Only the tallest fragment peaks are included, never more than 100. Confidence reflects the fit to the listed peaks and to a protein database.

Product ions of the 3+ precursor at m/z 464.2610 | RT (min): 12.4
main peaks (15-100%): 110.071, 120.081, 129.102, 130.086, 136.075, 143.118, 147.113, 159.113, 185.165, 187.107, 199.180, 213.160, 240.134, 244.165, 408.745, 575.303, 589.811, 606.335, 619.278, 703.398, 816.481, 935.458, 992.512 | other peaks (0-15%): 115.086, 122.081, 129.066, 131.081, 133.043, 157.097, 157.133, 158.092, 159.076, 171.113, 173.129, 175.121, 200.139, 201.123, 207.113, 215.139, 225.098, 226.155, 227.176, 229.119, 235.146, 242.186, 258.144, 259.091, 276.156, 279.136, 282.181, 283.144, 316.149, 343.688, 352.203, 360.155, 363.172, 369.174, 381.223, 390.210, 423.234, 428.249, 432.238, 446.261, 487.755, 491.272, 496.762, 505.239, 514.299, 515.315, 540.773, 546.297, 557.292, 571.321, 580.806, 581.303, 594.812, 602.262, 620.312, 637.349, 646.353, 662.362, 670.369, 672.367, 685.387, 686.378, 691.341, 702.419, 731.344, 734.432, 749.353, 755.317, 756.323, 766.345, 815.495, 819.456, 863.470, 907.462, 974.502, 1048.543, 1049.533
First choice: VLSVEEKPQHPK
Estimated probability: 0.99
Monoisotopic mass: 1389.7616 Da
Precursor mass error: -0.3 ppm
Bond coverage: 10 of 11
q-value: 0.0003
Residues the ladder does not order: P8-Q9
Peak assignments: H immonium at 110.071, y1-H2O at 129.102, y1-NH3 at 130.086, y1 at 147.113, a2 at 185.165, b2 at 213.160, y2-H2O at 226.155, y2 at 244.165, b3-H2O at 282.181, internal-SVE at 316.149, y3 at 381.223, y7-H2O²⁺ at 423.234, y7²⁺ at 432.238, y8-H2O²⁺ at 487.755, y4-H2O at 491.272, y8²⁺ at 496.762, y9²⁺ at 546.297, y10-H2O²⁺ at 580.806, y10-NH3²⁺ at 581.303, y10²⁺ at 589.811, y5 at 606.335, y11-H2O²⁺ at 637.349, y11²⁺ at 646.353, y6 at 734.432, y7 at 863.470, y8-H2O at 974.502, y8 at 992.512

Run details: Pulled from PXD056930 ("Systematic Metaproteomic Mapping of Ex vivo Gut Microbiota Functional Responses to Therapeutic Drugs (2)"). Digested with trypsin. Precursors were fragmented using HCD; instrument: Orbitrap Exploris 480.